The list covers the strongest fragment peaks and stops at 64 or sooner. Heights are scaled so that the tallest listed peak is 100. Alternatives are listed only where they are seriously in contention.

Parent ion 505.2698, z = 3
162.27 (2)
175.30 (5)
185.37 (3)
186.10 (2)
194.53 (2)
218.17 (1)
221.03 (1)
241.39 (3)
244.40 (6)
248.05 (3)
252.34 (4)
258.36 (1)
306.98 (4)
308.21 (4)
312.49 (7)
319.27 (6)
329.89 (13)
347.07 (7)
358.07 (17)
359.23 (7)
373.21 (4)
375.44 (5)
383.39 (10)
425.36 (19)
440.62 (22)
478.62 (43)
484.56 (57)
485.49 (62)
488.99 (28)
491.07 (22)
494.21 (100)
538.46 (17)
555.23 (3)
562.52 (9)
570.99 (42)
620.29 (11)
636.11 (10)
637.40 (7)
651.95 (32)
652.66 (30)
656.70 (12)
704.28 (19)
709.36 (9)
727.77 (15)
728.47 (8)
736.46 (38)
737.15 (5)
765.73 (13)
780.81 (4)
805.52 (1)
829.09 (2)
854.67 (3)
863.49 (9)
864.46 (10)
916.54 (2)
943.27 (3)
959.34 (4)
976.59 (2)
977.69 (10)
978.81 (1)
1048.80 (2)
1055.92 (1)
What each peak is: 175.30 y1 +R, 425.36 y3 +IH, 538.46 y4 +L, 765.73 y6 +NL, 383.39 y6++, 651.95 y10++, 636.11 b5, 863.49 b7 +LN, 976.59 b8 +L, 488.99 b8++, 358.07 b3-NH3
Rank 1: (+26.02)-QGYNM(+15.99)LNLLIHR
ID confidence: 85%
Mods: an acetaldehyde adduct on the N-terminus and oxidation on M5 | Calculated mass: 1512.7871 Da | Error: +0.3 ppm | Matched intensity: 20% | Protein: Pre-mRNA-processing-splicing factor 8 (PRPF8, Q6P2Q9) | Position in protein: 499-510 | Observed mass: 1512.788 Da

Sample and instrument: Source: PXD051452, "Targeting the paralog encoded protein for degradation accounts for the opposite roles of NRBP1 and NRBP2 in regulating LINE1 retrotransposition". Species: Homo sapiens. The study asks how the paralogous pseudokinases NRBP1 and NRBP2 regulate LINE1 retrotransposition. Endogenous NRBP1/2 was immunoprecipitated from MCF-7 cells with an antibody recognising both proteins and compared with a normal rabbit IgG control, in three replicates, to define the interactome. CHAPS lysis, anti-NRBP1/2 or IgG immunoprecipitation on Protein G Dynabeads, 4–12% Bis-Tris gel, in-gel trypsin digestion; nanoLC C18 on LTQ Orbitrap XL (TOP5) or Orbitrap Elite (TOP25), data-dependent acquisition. Recorded for this sample: strain: MCF-7; material: cells; extract: immunoprecipitate, in-gel trypsin digest. Digestion of the proteins employed trypsin. Fragment tolerance: 0.5 m/z.